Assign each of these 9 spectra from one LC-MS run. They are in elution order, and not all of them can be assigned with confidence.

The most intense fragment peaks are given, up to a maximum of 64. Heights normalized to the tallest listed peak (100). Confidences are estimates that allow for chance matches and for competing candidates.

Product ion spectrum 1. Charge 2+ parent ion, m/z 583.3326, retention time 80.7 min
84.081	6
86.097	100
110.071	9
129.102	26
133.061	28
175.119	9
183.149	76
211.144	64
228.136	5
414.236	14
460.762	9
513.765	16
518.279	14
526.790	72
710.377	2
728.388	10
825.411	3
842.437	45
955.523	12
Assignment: IPINGEKPALN (0.99)
Modified residues: none; Elemental formula: C52H88N14O16; Matched intensity: 89%; Backbone bonds with an ion: 7 of 10; Species: Pseudomonas putida; Measured neutral mass: 1164.651 Da
Labelled peaks: 86.097 (Imm-L/I); 183.149 (a2); 526.790 (y10^2); 211.144 (b2); 842.437 (y8); 133.061 (y1); 414.236 (y4); 518.279 (y10-17^2); 955.523 (y9); 728.388 (y7); 460.762 (b9^2); 84.081 (Imm-K-17); 228.136 (y2-18); 825.411 (y8-17); 710.377 (y7-18)

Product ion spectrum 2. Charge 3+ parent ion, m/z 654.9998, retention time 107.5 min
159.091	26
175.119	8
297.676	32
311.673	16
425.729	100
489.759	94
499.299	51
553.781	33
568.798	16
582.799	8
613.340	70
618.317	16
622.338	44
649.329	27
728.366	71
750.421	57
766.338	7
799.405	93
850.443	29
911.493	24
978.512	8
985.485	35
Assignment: SLRQHLDQWADNPQVR (0.99)
Modified residues: none; Elemental formula: C84H131N29O26; Matched intensity: 80%; Backbone bonds with an ion: 8 of 15; Species: Pseudomonas putida; Measured neutral mass: 1961.978 Da
Labelled peaks: 425.729 (b7^2); 489.759 (b8^2); 799.405 (y7); 728.366 (y6); 613.340 (y5); 499.299 (y4); 622.338 (b5); 985.485 (y8); 850.443 (b7); 649.329 (p-17^3); 159.091 (Imm-W); 618.317 (b10^2); 311.673 (b5^2); 582.799 (b9^2); 175.119 (y1); 978.512 (b8)

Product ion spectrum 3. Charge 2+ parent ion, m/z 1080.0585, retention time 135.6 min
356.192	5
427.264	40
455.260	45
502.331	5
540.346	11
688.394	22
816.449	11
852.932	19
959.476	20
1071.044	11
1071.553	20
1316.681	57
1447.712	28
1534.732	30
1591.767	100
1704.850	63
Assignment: GALGGVLGSMGTENVQGEVQKK (0.90)
Modified residues: none; Elemental formula: C90H155N27O32S; Matched intensity: 98%; Backbone bonds with an ion: 10 of 21; Species: Pseudomonas putida; Measured neutral mass: 2158.102 Da
Labelled peaks: 1591.767 (y15); 1704.850 (y16); 1316.681 (y12); 455.260 (b6); 427.264 (a6); 1534.732 (y14); 1447.712 (y13); 688.394 (y6); 1071.553 (p-17^2); 959.476 (y19^2); 852.932 (y16^2); 816.449 (y7); 1071.044 (p-18^2); 502.331 (y4); 356.192 (b5)

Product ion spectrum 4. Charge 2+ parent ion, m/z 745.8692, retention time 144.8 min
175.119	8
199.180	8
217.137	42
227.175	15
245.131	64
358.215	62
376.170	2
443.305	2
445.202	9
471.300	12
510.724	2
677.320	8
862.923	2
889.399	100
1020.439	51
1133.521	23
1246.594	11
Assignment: MILIMPDNSTAER (0.99)
Modified residues: none; Elemental formula: C62H107N17O21S2; Matched intensity: 96%; Backbone bonds with an ion: 6 of 12; Species: Pseudomonas putida; Measured neutral mass: 1489.724 Da
Labelled peaks: 889.399 (y8); 245.131 (b2); 358.215 (b3); 1020.439 (y9); 217.137 (a2); 1133.521 (y10); 227.175 (internal-IL); 471.300 (b4); 445.202 (y8^2); 677.320 (y6); 175.119 (y1); 199.180 (internal-IL-28); 510.724 (y9^2); 443.305 (a4)

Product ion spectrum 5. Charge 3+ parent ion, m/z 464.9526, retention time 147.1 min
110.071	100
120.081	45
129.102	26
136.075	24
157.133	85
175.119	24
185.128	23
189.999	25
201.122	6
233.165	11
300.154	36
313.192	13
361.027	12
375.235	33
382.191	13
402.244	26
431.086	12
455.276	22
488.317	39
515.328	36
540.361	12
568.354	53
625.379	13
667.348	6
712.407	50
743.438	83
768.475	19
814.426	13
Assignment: ARLNIISHLLSR (0.99)
Modified residues: none; Elemental formula: C61H109N21O16; Matched intensity: 45%; Backbone bonds with an ion: 7 of 11; Species: Pseudomonas putida; Measured neutral mass: 1391.836 Da
Labelled peaks: 110.071 (Imm-H); 568.354 (b5); 712.407 (y6); 488.317 (y4); 375.235 (y3); 175.119 (y1); 455.276 (b4); 768.475 (b7); 625.379 (y5); 313.192 (y5^2); 540.361 (a5); 201.122 (internal-IS)

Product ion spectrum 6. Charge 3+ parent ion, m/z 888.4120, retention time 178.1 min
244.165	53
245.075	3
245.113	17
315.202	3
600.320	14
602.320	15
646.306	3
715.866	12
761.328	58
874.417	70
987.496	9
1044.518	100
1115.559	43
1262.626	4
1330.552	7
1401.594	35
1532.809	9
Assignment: AKVALEDEDDDEAFAGLLDDDTAPK (0.90)
Modified residues: none; Elemental formula: C113H175N27O47; Matched intensity: 85%; Backbone bonds with an ion: 10 of 24; Species: Pseudomonas putida; Measured neutral mass: 2662.214 Da
Labelled peaks: 1044.518 (y10); 874.417 (y8); 761.328 (y7); 244.165 (y2); 1115.559 (y11); 1401.594 (b13); 987.496 (y9); 1330.552 (b12); 1262.626 (y12); 646.306 (y6); 245.075 (internal-ED); 315.202 (y3)

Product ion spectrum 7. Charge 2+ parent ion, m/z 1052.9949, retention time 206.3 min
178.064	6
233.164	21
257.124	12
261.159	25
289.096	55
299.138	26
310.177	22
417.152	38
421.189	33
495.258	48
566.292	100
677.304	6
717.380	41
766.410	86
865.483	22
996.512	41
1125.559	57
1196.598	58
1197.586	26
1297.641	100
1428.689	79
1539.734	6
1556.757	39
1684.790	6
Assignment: IFC(cam)QQMTAEMVSIAGQYK (0.99)
Modified residues: carbamidomethylation on C3; Elemental formula: C91H145N23O28S3; Matched intensity: 90%; Backbone bonds with an ion: 13 of 17; Species: Pseudomonas putida; Measured neutral mass: 2103.975 Da
Labelled peaks: 1297.641 (y12); 566.292 (y5); 766.410 (y7); 1428.689 (y13); 1196.598 (y11); 1125.559 (y10); 289.096 (internal-C(cam)Q); 495.258 (y4); 996.512 (y9); 1556.757 (y14); 417.152 (internal-C(cam)QQ); 421.189 (b3); 261.159 (b2); 865.483 (y8); 310.177 (y2); 233.164 (a2); 257.124 (internal-QQ); 677.304 (b5); 1684.790 (y15); 1539.734 (y14-17)

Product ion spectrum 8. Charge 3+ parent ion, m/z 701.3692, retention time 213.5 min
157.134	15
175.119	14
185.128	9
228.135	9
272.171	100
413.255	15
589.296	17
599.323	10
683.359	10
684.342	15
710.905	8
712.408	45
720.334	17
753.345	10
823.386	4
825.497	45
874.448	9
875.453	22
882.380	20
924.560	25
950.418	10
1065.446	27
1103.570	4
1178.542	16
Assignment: RGGSALGLLVLDTEMGDELR (0.90)
Modified residues: none; Elemental formula: C88H152N26O31S; Matched intensity: 58%; Backbone bonds with an ion: 9 of 19; Species: Pseudomonas putida; Measured neutral mass: 2101.086 Da
Labelled peaks: 825.497 (b9); 712.408 (b8); 1065.446 (y9); 924.560 (b10); 589.296 (y5); 720.334 (y6); 1178.542 (y10); 413.255 (b9^2); 157.134 (internal-AL-28); 175.119 (y1); 950.418 (y8); 683.359 (b14-17^2); 599.323 (b7); 185.128 (internal-AL)

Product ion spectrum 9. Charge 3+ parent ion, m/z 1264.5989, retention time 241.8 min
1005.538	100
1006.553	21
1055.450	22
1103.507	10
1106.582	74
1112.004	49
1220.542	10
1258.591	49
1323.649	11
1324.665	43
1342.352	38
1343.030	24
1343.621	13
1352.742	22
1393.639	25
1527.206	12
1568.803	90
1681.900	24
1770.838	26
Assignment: DHFQSLQQHWDANEMDKISEFVTPQMLEFLK (0.60)
Measured neutral mass: 3790.775 Da
Labelled peaks: 1005.538 (y8); 1568.803 (y13); 1106.582 (y9); 1258.591 (p-18^3); 1681.900 (y14); 1352.742 (y11); 1343.621 (b22^2); 1220.542 (b20^2); 1103.507 (b9-18)

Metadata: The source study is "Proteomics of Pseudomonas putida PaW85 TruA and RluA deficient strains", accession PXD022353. Material from Pseudomonas putida KT2440 was analysed. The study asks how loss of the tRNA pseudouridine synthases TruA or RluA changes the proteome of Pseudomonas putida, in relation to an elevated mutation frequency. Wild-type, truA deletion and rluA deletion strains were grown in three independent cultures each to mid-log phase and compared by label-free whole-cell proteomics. Sample conditions: strain: PaW85 (KT2440 isogenic); material: whole cells; genotype: wild type; medium: M9 glucose + casamino acids; time: mid-log phase. Digested with trypsin. MS used: LTQ Orbitrap XL.